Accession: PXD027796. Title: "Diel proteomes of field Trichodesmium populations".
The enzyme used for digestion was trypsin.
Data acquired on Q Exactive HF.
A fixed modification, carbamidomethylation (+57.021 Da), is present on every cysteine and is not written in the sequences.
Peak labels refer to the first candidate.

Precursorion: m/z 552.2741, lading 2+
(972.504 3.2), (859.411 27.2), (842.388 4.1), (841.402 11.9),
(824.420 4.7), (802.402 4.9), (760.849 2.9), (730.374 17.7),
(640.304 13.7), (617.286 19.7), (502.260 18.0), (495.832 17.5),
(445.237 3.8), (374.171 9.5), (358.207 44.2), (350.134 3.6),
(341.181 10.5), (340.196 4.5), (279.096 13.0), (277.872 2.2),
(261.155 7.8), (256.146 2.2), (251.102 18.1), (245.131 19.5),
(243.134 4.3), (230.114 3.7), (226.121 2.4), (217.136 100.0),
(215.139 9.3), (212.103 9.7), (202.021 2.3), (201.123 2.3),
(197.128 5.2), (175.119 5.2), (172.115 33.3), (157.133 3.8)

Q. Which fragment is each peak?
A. y2 +NK 261.155, y3 +P 358.207, y4 +S 445.237, y5 +G 502.260, y6 +D 617.286, y7 +I 730.374, y8 +E 859.411, y9 +I 972.504, b2 +MI 245.131, b3 +E 374.171, y3-18 340.196, y3-17 341.181, y8-18 841.402, y8-17 842.388, a2 217.136, internal-PN 212.103, internal-IE-28 215.139, internal-IE 243.134

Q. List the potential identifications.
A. MIEIDGSPNK [0.99]

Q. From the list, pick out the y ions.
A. y2, y3, y4, y5, y6, y7, y8 and y9.

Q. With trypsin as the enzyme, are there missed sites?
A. No missed sites.